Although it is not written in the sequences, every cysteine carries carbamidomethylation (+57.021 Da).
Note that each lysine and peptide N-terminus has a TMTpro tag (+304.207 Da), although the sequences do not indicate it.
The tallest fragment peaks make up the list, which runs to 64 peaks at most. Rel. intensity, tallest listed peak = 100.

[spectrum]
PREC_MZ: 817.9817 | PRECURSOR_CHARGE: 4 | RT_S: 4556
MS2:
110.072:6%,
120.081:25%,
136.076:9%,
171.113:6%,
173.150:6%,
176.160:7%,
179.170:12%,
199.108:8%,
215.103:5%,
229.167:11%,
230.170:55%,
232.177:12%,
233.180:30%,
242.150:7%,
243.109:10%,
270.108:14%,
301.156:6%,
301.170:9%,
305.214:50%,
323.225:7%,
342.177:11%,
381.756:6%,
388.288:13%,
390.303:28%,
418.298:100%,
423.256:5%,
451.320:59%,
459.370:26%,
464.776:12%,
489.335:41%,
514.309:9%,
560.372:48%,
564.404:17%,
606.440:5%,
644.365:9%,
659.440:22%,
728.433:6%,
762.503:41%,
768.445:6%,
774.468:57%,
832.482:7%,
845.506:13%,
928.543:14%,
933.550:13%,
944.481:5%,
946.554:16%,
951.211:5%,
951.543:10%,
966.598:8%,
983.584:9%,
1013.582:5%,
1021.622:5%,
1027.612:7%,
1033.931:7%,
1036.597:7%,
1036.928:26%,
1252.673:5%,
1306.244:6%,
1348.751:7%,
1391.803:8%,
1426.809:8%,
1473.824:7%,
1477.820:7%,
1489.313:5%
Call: LAAVDATVNQVLASRYGIRGFPTIK
Confidence: very high, 99%
Runners-up: none
Elemental formula: C136[13C]14H248N36[15N]4O40; Monoisotopic mass: 3267.8953 Da; Cleavages seen: 12 of 24; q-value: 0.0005; Protein: Protein disulfide-isomerase A6 (PDIA6, Q15084); Protein positions: 217-241
Matched peaks:
- F immonium, 120.08
- Y immonium, 136.08
- internal AV, 171.11
- internal PT, 199.11
- internal VD, 215.10
- internal AAV, 242.15
- internal NQ, 243.11
- whole tag, 305.21
- internal VNQ, 342.18
- y4++, 381.76
- a1, 390.30
- b1, 418.30
- y1, 451.32
- b2, 489.34
- b3, 560.37
- y2, 564.40
- b4, 659.44
- y10++, 728.43
- y4, 762.50
- b19+++, 768.45
- b5, 774.47
- y20+++, 832.48
- b6, 845.51
- b7-H2O, 928.54
- y14-NH3++, 933.55
- b7, 946.55
- y24+++, 951.21
- y24+++ 13C, 951.54
- y6, 966.60
- b8-H2O, 1027.61

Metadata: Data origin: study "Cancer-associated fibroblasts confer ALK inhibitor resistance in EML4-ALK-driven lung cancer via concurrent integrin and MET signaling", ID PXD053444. The material is from Homo sapiens. The digesting enzyme was trypsin. Mass spectrometer: Q Exactive. Fragmentation method: HCD.